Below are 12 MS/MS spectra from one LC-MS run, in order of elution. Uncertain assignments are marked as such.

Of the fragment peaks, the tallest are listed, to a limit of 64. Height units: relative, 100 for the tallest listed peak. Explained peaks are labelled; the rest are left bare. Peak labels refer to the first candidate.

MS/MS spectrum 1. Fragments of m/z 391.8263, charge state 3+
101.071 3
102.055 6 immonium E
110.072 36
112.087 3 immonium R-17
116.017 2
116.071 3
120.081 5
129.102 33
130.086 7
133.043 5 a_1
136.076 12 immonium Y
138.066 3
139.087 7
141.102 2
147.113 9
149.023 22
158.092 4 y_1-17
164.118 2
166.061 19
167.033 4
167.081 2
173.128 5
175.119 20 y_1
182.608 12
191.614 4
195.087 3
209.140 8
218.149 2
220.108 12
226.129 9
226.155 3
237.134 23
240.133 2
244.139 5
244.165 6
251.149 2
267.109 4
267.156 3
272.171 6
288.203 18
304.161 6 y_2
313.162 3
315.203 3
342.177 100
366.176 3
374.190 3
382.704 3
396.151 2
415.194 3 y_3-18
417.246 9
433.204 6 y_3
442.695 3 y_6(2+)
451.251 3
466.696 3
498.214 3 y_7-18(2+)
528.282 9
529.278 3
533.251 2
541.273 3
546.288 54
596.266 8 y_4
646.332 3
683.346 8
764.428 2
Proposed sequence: C(+57.02)EC(+57.02)KYEER [fairly confident, 90%]
Formula: C46H72N14O18S2 | Error: -1.7 ppm | Bonds covered: 5 of 7

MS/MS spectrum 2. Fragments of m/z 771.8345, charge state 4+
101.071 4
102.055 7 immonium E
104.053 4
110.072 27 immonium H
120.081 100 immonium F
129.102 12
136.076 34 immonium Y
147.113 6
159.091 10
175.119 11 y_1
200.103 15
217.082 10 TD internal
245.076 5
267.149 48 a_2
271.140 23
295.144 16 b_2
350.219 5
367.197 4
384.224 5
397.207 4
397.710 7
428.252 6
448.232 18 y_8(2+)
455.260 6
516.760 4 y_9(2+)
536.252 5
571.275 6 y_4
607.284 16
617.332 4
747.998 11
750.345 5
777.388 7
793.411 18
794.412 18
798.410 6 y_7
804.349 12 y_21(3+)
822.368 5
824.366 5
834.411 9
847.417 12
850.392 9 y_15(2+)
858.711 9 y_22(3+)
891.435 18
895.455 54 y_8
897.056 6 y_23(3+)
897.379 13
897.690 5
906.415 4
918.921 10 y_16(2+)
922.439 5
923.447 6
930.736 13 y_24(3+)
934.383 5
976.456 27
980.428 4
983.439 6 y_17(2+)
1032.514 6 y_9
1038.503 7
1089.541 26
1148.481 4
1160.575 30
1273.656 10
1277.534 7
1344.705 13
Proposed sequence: FFTDYGC(+57.02)DIEHGSVC(+57.02)TYHPGAVHC(+57.02)VR [fairly confident, 90%]
Formula: C134H190N38O41S3 | Error: -0.8 ppm | Bonds covered: 12 of 25

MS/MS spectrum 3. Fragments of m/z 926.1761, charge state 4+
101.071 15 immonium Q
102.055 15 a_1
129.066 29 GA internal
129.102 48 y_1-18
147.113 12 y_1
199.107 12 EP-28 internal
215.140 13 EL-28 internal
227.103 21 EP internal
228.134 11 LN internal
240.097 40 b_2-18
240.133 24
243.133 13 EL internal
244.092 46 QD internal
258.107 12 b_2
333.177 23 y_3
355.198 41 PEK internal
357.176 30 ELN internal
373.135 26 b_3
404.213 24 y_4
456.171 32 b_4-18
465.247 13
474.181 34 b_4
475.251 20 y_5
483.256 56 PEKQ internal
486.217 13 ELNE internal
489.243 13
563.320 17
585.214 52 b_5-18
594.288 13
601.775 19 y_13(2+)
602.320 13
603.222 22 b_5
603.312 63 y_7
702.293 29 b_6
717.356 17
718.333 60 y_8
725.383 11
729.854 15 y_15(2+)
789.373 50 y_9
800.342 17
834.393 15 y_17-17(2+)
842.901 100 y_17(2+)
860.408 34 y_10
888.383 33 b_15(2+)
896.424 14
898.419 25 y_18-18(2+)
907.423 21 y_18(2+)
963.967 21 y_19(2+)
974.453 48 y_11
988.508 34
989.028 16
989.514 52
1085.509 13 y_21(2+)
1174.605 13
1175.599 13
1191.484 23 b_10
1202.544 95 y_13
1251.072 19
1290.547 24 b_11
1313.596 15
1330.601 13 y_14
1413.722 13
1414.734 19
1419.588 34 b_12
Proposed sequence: (+42.01)-SQDTEVDMKDVELNELEPEKQPMNAADGAAAGEK [confident, 99%]
Formula: C152H245N41O62S2 | Error: +0.9 ppm | Bonds covered: 24 of 33

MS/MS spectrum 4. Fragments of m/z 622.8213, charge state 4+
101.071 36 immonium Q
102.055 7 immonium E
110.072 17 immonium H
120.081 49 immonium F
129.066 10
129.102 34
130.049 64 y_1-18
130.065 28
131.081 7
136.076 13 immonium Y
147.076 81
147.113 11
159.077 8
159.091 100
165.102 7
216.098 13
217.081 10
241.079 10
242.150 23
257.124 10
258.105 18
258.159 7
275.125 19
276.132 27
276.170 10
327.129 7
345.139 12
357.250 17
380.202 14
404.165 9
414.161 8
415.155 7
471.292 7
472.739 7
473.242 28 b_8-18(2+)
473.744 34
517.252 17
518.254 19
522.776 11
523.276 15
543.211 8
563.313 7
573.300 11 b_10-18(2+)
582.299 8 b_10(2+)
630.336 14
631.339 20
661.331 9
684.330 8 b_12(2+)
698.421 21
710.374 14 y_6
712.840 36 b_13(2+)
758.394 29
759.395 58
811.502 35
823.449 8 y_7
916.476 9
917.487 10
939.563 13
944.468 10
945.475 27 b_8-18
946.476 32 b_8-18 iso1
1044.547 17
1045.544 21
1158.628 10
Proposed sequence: LGHNQLHYLSM(+15.99)GGLQISSFKLE [tentative, 60%] or another sequence or form [tentative, 40%]
Likely interfering peptide: SAFQINLNPLK, 2+, precursor 622.85. Ions: 147.113 y_1 | 159.077 b_2 | 357.250 y_3 | 471.292 y_4 | 661.331 b_6 | 698.421 y_6 | 811.502 y_7 | 939.563 y_8

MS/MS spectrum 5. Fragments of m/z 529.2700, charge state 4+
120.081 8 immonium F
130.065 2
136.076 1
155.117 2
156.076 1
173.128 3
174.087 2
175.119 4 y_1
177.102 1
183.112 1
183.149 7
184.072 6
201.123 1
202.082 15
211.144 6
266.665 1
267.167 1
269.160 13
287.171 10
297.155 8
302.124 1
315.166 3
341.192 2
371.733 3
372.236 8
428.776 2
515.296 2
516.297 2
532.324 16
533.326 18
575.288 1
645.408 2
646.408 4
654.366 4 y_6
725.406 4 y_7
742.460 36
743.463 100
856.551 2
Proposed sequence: NEHFWTLGFGSLAGSVHVR [tentative, 60%] or another sequence or form [tentative, 40%]
Likely interfering peptide: GGSLPLPFLR, 2+, precursor 528.81. Ions: 202.082 b_3 | 315.166 b_4 | 532.324 y_4 | 645.408 y_5 | 742.460 y_6

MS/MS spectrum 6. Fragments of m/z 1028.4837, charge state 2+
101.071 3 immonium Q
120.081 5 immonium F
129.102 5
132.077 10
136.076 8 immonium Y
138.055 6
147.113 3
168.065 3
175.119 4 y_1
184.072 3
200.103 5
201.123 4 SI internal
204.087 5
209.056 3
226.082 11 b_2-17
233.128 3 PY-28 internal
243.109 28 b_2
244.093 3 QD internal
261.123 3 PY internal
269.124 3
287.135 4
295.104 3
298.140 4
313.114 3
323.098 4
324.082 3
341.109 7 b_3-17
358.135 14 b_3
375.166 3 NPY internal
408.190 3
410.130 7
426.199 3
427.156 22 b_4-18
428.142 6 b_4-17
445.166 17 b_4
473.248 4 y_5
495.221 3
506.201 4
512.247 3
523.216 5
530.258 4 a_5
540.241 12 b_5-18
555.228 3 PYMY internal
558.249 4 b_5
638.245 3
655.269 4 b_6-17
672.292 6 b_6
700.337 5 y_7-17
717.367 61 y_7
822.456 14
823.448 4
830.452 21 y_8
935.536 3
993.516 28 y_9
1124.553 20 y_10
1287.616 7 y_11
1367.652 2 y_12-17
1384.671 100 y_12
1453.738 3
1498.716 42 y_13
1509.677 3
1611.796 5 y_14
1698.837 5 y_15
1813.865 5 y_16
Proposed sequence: NQDSINPYMYLPFGSGPR [confident, 99%]
Formula: C92H134N24O28S | Error: +0.4 ppm | Bonds covered: 12 of 17

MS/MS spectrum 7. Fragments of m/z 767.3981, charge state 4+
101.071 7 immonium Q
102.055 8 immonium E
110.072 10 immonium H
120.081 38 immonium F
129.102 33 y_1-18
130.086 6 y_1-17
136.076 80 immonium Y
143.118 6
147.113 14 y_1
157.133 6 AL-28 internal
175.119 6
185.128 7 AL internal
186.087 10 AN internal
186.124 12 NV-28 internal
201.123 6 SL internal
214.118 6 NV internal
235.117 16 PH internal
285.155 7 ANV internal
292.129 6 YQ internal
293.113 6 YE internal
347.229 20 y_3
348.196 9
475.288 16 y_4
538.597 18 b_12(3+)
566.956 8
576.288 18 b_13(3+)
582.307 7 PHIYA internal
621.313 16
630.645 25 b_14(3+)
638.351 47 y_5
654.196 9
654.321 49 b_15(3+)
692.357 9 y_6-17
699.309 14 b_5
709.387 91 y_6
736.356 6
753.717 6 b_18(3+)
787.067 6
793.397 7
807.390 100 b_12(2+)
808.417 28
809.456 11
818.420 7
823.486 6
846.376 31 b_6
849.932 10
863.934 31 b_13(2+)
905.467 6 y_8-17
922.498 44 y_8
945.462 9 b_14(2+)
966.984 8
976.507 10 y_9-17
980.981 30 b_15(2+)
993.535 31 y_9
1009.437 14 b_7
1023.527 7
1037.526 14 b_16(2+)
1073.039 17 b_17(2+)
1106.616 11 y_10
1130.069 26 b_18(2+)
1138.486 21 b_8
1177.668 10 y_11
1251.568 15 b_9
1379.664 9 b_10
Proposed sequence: YRDYTFYELKPHIYALANVAYQSLK [confident, 99%]
Formula: C146H212N34O39 | Error: -0.6 ppm | Bonds covered: 18 of 24

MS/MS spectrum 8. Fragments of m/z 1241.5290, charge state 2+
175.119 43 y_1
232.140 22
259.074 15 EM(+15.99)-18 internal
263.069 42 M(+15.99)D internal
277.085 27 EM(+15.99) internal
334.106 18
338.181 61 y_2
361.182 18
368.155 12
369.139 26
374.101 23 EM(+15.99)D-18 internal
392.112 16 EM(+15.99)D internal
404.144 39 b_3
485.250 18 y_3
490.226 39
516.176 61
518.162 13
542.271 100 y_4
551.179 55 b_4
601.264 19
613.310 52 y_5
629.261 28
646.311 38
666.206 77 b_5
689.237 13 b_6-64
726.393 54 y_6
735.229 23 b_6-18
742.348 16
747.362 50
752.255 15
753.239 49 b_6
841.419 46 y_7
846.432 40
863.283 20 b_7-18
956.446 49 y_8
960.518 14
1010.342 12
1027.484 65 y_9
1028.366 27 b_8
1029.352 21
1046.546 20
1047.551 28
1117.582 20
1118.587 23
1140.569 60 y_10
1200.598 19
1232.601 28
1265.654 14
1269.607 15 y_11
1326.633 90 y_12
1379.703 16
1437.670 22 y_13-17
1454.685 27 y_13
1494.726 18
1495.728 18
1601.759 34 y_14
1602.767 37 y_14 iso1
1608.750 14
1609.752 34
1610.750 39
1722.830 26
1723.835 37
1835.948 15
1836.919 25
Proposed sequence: (-17.03)-QYEM(+15.99)DSQFQGELADDLAGFYR [confident, 99%]
Formula: C109H152N26O39S | Error: +0.2 ppm | Bonds covered: 18 of 20
Likely interfering peptide: QAADM(+15.99)ILLDDNFASIVTGVEEGR, 2+, precursor 1240.60. Ions: 232.140 y_2 | 361.182 y_3 | 490.226 y_4 | 646.311 y_6 | 747.362 y_7 | 846.432 y_8 | 1046.546 y_10 | 1117.582 y_11 | 1608.750 y_15

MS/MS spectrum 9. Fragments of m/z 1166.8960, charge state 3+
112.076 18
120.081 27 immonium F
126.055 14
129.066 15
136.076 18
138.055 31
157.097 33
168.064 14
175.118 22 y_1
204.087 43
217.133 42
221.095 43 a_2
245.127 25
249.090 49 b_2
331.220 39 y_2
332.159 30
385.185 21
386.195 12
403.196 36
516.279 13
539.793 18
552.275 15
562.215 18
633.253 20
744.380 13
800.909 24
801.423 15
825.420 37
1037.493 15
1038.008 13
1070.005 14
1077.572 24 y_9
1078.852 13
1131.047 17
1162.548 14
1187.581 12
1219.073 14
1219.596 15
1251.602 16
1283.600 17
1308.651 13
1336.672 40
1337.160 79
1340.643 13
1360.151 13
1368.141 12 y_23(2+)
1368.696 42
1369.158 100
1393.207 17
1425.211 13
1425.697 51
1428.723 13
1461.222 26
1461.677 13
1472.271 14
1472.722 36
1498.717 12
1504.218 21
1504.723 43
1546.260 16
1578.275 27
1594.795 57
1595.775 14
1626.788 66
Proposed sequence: M(+15.99)TPFSAIGLELWSM(+15.99)TSDIFFDNFIISGDRR [tentative, 60%] or another sequence or form [tentative, 40%]

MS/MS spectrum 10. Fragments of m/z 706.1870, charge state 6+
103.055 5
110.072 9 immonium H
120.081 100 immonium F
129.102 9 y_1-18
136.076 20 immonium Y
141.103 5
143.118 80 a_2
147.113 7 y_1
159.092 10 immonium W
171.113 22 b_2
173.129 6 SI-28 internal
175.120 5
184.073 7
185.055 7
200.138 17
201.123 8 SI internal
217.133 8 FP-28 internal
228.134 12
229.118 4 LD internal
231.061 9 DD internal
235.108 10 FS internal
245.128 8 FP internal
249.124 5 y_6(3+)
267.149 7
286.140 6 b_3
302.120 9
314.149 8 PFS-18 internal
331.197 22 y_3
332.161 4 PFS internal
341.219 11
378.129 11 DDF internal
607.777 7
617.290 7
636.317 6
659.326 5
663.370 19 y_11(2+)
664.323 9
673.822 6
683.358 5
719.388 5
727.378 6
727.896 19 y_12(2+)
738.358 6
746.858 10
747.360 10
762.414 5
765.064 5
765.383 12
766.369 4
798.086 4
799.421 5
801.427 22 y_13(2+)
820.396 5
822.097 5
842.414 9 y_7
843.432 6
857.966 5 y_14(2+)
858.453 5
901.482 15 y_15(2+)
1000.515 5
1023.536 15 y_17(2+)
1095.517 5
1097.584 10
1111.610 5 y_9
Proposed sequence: GLDDFFPAWVNHAMHTSIFPFSLFETILRPHNYPSK [fairly confident, 90%]
Formula: C201H283N49O51S | Error: +0.1 ppm | Bonds covered: 13 of 35

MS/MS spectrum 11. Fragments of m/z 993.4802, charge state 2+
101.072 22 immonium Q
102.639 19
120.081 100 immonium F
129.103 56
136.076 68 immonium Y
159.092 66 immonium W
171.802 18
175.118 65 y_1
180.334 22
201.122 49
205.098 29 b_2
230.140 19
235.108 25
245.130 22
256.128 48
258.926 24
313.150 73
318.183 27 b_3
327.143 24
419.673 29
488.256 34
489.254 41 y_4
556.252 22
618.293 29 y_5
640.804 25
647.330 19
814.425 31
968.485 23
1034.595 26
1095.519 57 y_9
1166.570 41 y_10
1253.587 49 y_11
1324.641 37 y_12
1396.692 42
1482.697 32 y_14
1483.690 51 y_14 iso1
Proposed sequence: GFIWSAASASYQVEGAWR [confident, 99%]
Formula: C92H128N24O26 | Error: +1.4 ppm | Bonds covered: 10 of 17

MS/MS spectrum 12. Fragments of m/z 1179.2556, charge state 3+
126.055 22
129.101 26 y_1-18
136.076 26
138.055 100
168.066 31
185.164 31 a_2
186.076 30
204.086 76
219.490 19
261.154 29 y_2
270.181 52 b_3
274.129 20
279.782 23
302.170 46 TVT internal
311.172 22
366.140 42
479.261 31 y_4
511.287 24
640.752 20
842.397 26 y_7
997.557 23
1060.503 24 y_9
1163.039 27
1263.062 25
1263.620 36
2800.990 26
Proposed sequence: VLGLSATVTAVTVGENDQQMNPHLAFTFDAFNK [tentative, 60%] or another sequence or form [tentative, 40%]

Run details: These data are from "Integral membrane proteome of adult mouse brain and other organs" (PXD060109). Derived from Mus musculus. Conditions of this sample: genotype: wild type; material: intestine; extract: integral membrane fraction (carbonate-extracted); time: adult. The enzyme used for digestion was trypsin.